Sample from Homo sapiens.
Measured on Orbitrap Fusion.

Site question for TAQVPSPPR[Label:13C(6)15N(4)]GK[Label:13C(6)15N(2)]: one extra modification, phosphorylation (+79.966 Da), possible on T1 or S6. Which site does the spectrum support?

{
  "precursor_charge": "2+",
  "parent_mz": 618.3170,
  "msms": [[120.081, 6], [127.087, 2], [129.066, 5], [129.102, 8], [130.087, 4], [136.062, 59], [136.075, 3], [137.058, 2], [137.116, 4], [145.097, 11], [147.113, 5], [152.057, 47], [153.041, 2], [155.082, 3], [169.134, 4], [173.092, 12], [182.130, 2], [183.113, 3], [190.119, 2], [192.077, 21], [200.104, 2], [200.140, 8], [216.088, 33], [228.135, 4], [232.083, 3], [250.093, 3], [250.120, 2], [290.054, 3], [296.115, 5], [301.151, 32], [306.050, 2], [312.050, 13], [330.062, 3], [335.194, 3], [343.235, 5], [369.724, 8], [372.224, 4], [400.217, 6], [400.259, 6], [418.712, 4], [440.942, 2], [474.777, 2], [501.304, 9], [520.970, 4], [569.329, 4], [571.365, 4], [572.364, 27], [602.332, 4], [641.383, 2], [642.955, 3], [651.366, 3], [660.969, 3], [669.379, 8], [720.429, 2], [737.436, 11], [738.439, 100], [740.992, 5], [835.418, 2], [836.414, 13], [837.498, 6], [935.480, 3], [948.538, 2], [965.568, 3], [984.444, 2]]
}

Judged by b(2) at 173.092, b(3) at 301.151 and y(7) at 836.414, the fit is to S6 and not to T1. Modified at S6: TAQVPS[Phospho]PPR[Label:13C(6)15N(4)]GK[Label:13C(6)15N(2)].

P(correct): 0.99
Peak annotations:
137.12: y(1)-H2O
145.10: a(2)
155.08: b(2)-H2O
173.09: b(2)
200.10: internal AQ
200.14: internal QV-CO
228.14: internal QV
301.15: b(3)
369.72: y(7)-H3PO4^2
372.22: a(4)
400.22: b(4)
418.71: y(7)^2
569.33: parent-H3PO4^2
572.36: y(5)
641.38: y(6)-H3PO4
738.44: y(7)-H3PO4
836.41: y(7)
837.50: y(8)-H3PO4
935.48: y(8)
965.57: y(9)-H3PO4